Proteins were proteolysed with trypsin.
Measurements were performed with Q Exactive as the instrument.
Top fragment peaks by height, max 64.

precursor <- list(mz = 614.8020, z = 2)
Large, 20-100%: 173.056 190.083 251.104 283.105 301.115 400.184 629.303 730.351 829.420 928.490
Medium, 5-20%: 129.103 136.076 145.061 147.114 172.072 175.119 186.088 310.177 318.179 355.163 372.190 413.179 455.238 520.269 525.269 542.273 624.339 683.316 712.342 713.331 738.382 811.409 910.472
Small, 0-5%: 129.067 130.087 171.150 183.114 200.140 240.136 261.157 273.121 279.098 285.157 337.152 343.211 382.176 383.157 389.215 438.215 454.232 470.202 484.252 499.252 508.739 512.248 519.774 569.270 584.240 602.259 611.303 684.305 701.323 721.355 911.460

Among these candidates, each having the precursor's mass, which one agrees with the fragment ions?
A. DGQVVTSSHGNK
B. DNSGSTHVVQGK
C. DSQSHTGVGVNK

The answer is A.

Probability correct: 0.99
Peak identities: 129.103: y1-H2O+ | 130.087: y1-NH3+ | 145.061: a2+ | 147.114: y1+ | 172.072: internal GN | 173.056: b2+ | 186.088: internal GQ | 261.157: y2+ | 273.121: a3+ | 283.105: b3-H2O+ | 285.157: internal GQV | 301.115: b3+ | 318.179: y3+ | 372.190: a4+ | 382.176: b4-H2O+ | 383.157: b4-NH3+ | 400.184: b4+ | 413.179: internal TSSH | 438.215: y4-NH3+ | 455.238: y4+ | 499.252: b5+ | 519.774: y10-H2O++ | 520.269: y10-NH3++ | 542.273: y5+ | 629.303: y6+ | 712.342: y7-H2O+ | 713.331: y7-NH3+ | 730.351: y7+ | 811.409: y8-H2O+ | 829.420: y8+ | 910.472: y9-H2O+ | 911.460: y9-NH3+ | 928.490: y9+